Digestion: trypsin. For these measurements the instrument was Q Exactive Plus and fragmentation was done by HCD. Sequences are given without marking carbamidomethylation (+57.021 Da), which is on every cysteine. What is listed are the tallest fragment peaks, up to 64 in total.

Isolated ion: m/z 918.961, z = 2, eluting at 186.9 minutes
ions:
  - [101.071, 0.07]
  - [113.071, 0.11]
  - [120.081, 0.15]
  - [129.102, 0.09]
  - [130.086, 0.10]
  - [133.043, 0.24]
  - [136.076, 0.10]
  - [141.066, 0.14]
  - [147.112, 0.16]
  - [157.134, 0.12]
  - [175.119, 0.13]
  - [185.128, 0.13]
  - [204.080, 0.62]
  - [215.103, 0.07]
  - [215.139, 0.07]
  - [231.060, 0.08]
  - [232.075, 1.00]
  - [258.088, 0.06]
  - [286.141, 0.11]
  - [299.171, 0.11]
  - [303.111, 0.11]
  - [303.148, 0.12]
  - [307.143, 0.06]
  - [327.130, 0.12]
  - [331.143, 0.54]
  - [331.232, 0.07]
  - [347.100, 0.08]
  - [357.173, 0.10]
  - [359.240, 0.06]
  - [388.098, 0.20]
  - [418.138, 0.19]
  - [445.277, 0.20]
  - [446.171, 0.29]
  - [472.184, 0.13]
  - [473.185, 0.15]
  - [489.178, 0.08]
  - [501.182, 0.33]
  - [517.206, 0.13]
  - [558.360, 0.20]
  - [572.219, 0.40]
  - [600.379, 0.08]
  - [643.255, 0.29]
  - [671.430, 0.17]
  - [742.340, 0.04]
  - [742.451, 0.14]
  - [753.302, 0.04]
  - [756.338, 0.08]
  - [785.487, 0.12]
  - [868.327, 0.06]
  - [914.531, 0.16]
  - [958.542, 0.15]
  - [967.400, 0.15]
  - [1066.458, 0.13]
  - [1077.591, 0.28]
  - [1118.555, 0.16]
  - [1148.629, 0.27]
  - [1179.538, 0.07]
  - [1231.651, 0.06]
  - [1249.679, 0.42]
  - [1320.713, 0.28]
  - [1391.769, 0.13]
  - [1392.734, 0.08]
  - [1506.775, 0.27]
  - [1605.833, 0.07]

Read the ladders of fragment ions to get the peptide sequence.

For precursor m/z 918.961 and charge 2+: neutral mass 1835.907 Da.

y series, C-terminal residue first, counted from water plus a proton (19.018):
y1 147.112: +128.094 = K
y3 331.232: +184.120 = a gap that fits A + L/I (order open)
y4 445.277: +114.045 = N
y5 558.360: +113.083 = L/I
y7 785.487: +227.127 = a gap that fits A + R, or L/I + N, or Q + V (order open)
y8 914.531: +129.044 = E
y9 1077.591: +163.060 = Y
y10 1148.629: +71.038 = A
y11 1249.679: +101.050 = T
y12 1320.713: +71.034 = A
y 1506.775: +186.062 = a gap that fits W, or A + D, or E + G (order open)
y 1605.833: +99.058 = V
Delta (MH+ - last y): 231.08 = a gap that fits A + C(+57.02) (order open)

From a start of one proton (1.007), the b ions read from the N-terminal end:
b2 232.075: +231.068 = a gap that fits A + C(+57.02) (order open)
b3 331.143: +99.068 = V
b4 446.171: +115.028 = D
b5 517.206: +71.035 = A

Result: <231.068>VDAATAYE<227.127>LN<184.120>K, incomplete where a mass is shown. I and L are not distinguished.

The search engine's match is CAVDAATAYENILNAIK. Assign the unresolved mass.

C[+57.0215]A accounts for the 231.068 gap (calc. 231.068).
NI accounts for the 227.127 gap (calc. 227.127).
AI accounts for the 184.120 gap (calc. 184.121).
Its calculated mass is 1835.909 Da, and the precursor gives 1835.907.

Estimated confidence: almost certain, 99%
Ion assignments:
y1-H2O 129.102
y1-NH3 130.086
a1 133.043
Y immonium 136.076
y1 147.112
int. AI-CO 157.134
int. AI 185.128
a2 204.080
int. VD 215.103
b2 232.075
int. AVD 286.141
int. LNA 299.171
a3 303.148
b3 331.143
y3 331.232
y4 445.277
b4 446.171
b5 517.206
y5 558.360
y7 785.487
y8 914.531
y9 1077.591
y10 1148.629
y11 1249.679
y12 1320.713
y14 1506.775
y15 1605.833